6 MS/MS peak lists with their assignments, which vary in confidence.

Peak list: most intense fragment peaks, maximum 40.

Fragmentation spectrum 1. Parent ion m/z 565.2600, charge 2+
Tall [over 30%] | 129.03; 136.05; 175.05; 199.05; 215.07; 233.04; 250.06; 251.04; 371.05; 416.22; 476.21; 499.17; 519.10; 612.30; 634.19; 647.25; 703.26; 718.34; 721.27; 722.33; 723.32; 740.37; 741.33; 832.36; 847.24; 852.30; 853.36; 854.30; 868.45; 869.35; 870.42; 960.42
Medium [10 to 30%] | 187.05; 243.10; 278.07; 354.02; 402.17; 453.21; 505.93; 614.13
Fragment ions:
175.05 → y1 +R
634.19 → y6
721.27 → y7 +S
852.30 → y8 +M
278.07 → b2 +NY
402.17 → y3-NH3
250.06 → a2
136.05 → imm. Y
Proposed peptide: NYMSGSAMLR
Probability correct: 90%
Molecular formula: C46H76N14O15S2 | Theoretical neutral mass: 1128.5056 Da | Protein match: oligopeptidase A (Tery_4649, Q10VV5)

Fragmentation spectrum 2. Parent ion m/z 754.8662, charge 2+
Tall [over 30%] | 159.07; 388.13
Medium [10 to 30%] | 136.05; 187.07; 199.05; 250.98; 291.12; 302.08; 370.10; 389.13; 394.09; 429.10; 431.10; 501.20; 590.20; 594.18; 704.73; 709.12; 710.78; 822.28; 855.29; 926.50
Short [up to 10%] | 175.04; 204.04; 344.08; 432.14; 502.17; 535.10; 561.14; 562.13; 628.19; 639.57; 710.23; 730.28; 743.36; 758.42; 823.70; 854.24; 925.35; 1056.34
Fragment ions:
204.04 → y2 +GK
291.12 → y3 +S
388.13 → y4 +P
501.20 → y5 +I
743.36 → y7 +EI
187.07 → b2 +SV
302.08 → b3 +D
370.10 → y4-H2O
136.05 → imm. Y
389.13 → y4 isotope
502.17 → y5 isotope
Proposed peptide: SVDYDWEIIPSGK
Probability correct: 99%
Molecular formula: C69H101N15O23 | Theoretical neutral mass: 1507.7195 Da | Protein match: DUF3110 domain-containing protein (Tery_0341, Q119L0)

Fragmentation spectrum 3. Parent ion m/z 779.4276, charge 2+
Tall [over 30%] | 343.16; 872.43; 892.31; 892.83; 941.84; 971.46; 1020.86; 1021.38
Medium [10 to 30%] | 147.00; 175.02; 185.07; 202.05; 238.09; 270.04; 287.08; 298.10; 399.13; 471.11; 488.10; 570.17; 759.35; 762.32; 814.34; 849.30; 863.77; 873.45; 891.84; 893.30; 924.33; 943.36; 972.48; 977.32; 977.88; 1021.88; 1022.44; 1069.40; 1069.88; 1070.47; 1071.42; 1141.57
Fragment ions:
147.00 → y1 +K
343.16 → y3 +PV
759.35 → y7
872.43 → y8 +L
971.46 → y9 +V
1070.47 → y10 +V
1141.57 → y11 +A
202.05 → b2 +SN
488.10 → b5 +SQA
185.07 → b2-NH3
399.13 → b4-H2O
471.11 → b5-NH3
570.17 → b6-NH3
873.45 → y8 isotope
972.48 → y9 isotope
1071.42 → y10 isotope
Proposed peptide: SNSQAVVLSESIPVK
Probability correct: 99%
Molecular formula: C67H116N18O24 | Theoretical neutral mass: 1556.8410 Da | Protein match: Histidine biosynthesis bifunctional protein HisIE (hisI, Q111A0)

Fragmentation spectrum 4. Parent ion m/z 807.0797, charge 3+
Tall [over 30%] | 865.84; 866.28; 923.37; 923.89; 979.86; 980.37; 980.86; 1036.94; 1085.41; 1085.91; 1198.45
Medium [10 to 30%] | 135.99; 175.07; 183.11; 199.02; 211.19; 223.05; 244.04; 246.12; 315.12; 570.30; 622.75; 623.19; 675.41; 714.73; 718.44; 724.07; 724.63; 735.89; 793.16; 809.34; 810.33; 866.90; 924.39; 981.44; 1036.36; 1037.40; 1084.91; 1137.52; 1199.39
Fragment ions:
175.07 → y1 +R
246.12 → y2 +A
622.75 → y11^2+
809.34 → y15^2+
866.28 → y16^2+ +N
923.89 → y17^2+ +D
980.37 → y18^2+ +L
1036.94 → y19^2+ +I
1085.41 → y20^2+ +P
724.07 → y20^3+
223.05 → a2
135.99 → imm. Y
Proposed peptide: SYPILDNSGVEVRPEVAFAEAR
Probability correct: 90%
Molecular formula: C107H167N29O35 | Theoretical neutral mass: 2418.2179 Da

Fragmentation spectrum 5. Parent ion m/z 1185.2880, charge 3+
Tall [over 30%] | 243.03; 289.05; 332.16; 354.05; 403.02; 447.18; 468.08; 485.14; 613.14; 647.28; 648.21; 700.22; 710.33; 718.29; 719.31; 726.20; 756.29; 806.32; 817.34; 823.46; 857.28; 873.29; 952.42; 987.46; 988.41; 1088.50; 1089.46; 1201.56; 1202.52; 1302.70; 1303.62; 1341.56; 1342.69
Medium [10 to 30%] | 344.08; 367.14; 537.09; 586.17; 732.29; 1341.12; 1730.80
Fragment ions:
332.16 → y3 +GKK
447.18 → y4 +D
647.28 → y6 +SL
718.29 → y7 +A
817.34 → y8 +V
987.46 → y10 +GL
1088.50 → y11 +T
1201.56 → y12 +L
1302.70 → y13 +T
1341.56 → y26^2+
243.03 → b2 +EL
873.29 → b8
354.05 → b3-H2O
468.08 → b5-H2O
344.08 → a3
719.31 → y7 isotope
988.41 → y10 isotope
1089.46 → y11 isotope
1202.52 → y12 isotope
1303.62 → y13 isotope
Proposed peptide: ELEGGC[+57.0215]QVPIGVNTQIEGEQLTLTGLVASLDGKK
Probability correct: 90%
Molecular formula: C152H257N41O54S | Theoretical neutral mass: 3552.8345 Da | Protein match: Porphobilinogen deaminase (hemC, Q10VY0)

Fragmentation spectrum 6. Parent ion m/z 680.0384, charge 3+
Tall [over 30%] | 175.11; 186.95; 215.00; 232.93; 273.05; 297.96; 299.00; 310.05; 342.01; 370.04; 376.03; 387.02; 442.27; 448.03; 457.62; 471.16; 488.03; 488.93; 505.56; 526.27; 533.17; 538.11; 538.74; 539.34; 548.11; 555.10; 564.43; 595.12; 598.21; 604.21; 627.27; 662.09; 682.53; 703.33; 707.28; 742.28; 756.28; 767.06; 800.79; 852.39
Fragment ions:
175.11 → y1 +R
442.27 → y4 +IGP
555.10 → y5 +I
852.39 → y8 +PSI
742.28 → b13^2+
Proposed peptide: NSYEFITFALPSIIIGPR
Probability correct: 60%

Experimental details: The sample was taken from Trichodesmium erythraeum IMS101. Sample conditions: strain: IMS101. The digestion used trypsin. Instrument of acquisition: Orbitrap Fusion. Expect fragment mass errors of up to 0.5 m/z.